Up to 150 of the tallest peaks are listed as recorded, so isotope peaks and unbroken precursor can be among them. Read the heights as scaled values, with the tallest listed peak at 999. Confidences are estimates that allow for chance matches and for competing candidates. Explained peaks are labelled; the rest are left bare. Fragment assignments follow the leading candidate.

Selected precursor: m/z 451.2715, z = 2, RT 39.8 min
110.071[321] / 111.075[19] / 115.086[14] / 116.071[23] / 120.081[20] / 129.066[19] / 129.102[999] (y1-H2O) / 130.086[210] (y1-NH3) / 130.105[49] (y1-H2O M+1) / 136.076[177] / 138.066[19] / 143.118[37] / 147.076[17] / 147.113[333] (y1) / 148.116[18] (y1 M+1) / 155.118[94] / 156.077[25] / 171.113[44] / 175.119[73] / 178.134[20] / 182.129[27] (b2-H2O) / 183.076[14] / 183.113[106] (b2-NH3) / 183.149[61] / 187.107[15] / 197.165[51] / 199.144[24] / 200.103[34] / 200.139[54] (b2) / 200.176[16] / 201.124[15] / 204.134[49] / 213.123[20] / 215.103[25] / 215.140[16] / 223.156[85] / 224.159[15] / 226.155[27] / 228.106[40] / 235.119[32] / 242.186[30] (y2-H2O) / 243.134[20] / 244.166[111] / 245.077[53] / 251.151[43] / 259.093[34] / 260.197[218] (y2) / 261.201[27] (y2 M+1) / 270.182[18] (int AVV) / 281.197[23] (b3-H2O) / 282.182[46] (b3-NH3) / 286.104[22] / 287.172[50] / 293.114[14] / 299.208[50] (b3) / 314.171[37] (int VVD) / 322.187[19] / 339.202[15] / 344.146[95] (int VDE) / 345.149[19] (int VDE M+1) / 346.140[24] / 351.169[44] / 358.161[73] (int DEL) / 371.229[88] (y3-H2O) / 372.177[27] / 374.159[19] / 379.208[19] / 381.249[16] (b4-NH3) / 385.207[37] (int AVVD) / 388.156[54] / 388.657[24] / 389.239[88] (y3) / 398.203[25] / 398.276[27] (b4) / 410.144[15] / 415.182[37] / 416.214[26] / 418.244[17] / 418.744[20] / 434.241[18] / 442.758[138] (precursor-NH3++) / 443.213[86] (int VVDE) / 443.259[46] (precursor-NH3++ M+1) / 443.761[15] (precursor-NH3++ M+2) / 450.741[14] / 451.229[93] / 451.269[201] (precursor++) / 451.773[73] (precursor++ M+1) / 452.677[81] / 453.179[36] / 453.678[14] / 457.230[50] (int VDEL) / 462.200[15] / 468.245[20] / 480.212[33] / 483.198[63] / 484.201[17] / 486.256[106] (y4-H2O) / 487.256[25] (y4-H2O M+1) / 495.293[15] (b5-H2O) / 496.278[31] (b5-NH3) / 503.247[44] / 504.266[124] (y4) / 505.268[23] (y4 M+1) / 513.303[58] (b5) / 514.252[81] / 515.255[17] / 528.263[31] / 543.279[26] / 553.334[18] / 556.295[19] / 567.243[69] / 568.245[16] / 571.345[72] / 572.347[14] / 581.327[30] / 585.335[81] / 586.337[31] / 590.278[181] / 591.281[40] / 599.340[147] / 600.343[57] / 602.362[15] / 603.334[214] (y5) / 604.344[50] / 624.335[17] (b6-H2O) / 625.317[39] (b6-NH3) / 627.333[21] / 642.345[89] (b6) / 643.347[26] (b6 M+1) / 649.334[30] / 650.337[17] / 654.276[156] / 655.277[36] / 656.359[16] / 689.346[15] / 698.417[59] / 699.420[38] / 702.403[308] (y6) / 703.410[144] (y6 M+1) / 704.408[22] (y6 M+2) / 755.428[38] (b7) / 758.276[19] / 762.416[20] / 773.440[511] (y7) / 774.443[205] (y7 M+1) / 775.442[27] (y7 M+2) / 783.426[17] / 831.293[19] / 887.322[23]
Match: KAVVDELK
Estimated confidence: firm
PTMs: none | Formula: C40H72N10O13 | Calculated mass: 900.5280 Da | Precursor mass error: +0.5 ppm | Share of listed intensity explained: 56% | Termini: one end was not made by the enzyme | Residues whose order the peaks leave open: none

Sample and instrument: For digestion, trypsin was used. Setup: Orbitrap Exploris 480, HCD.